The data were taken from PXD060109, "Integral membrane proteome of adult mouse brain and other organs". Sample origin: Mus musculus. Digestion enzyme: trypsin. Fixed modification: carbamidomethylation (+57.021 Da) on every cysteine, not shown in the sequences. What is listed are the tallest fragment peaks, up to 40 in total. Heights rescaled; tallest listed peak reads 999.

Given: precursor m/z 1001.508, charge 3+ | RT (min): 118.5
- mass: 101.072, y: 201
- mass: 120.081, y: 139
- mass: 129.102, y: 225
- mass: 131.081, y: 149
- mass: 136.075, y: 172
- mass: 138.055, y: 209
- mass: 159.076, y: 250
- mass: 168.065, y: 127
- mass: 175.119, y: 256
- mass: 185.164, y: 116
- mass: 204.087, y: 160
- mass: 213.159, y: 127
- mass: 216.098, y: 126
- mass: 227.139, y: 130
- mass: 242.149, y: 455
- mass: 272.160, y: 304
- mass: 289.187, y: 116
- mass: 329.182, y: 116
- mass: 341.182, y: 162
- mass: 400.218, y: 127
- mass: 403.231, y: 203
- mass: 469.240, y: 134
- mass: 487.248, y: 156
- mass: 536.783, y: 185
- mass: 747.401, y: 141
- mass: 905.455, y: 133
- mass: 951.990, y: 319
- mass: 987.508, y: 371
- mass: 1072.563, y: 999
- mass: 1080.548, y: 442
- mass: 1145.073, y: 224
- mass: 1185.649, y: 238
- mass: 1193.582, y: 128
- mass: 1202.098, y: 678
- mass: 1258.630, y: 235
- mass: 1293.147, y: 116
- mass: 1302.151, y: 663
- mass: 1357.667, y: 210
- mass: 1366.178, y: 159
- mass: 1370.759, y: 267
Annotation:
175.119: y1 +R
403.231: y3 +VE
747.401: y6 +TKD
1072.563: y9 +PEV
536.783: y9(2+)
1185.649: y10 +L
1370.759: y12 +GK
951.990: y17(2+)
987.508: y18(2+) +A
1080.548: y19(2+) +W
1145.073: y20(2+) +E
1202.098: y21(2+) +N
1258.630: y22(2+) +I
1302.151: y23(2+) +S
1366.178: y24(2+) +Q
159.076: b2 +SA
272.160: b3 +L
400.218: b4 +Q
487.248: b5 +S
1193.582: y21-NH3(2+)
1293.147: y23-H2O(2+)
1357.667: y24-NH3(2+)
469.240: b5-H2O
131.081: a2
216.098: internal QS
242.149: internal LQ
329.182: internal LQS
101.072: imm Q
Peptide: SALQSINEWASQTTDGKLPEVTKDVER
How sure: high, 99%
Alternative assignments: none
Elemental formula: C128H208N36O47
Theoretical neutral mass: 3001.4993 Da
Intensity explained: 81%
From protein: Serpin H1 (Serpinh1, P19324)
Taxon: Mus musculus